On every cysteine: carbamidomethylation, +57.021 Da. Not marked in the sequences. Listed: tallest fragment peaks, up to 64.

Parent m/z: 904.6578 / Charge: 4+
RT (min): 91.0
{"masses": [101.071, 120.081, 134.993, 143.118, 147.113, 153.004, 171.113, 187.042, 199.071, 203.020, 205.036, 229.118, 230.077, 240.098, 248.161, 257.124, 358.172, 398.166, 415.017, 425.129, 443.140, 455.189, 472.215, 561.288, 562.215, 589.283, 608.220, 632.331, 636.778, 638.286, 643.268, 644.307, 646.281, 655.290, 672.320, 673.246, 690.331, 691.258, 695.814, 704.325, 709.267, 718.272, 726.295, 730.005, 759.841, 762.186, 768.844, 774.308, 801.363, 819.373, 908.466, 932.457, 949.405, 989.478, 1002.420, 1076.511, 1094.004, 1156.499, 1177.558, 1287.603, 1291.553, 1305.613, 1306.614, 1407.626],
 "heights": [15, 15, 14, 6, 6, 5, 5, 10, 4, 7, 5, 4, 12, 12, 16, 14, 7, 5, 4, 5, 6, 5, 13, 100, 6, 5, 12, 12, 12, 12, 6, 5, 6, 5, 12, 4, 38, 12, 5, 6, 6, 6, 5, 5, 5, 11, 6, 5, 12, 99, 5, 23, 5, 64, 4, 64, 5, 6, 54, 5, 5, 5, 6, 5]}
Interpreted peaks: 561.288 (y5), 819.373 (y7), 1076.511 (y10), 989.478 (y9), 1177.558 (y11), 690.331 (y6), 932.457 (y8), 248.161 (y2), 101.071 (immonium Q), 120.081 (immonium F), 801.363 (y7-H2O), 672.320 (y6-H2O), 230.077 (internal DN), 143.118 (internal GI-CO), 1306.614 (y12 13C), 147.113 (y1), 171.113 (internal GI), 1305.613 (y12), 1287.603 (y12-H2O), 644.307 (y12-H2O^2), 589.283 (y11^2), 229.118 (internal VE)
Possible peptides:
- ETLKEDSEFTKVEMDN[Deamidated]LDNAQTSGIEEPSETK	doubtful, 35%
- ETLKEDSEFTKVEMDNLDNAQTSGIEEPSETK with an M+1 precursor	doubtful, 30%
- ETLKEDSEFTKVEMDNLDN[Deamidated]AQTSGIEEPSETK	doubtful, 25%
Organism: Homo sapiens

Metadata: Sample origin: Homo sapiens. Fragmentation by HCD.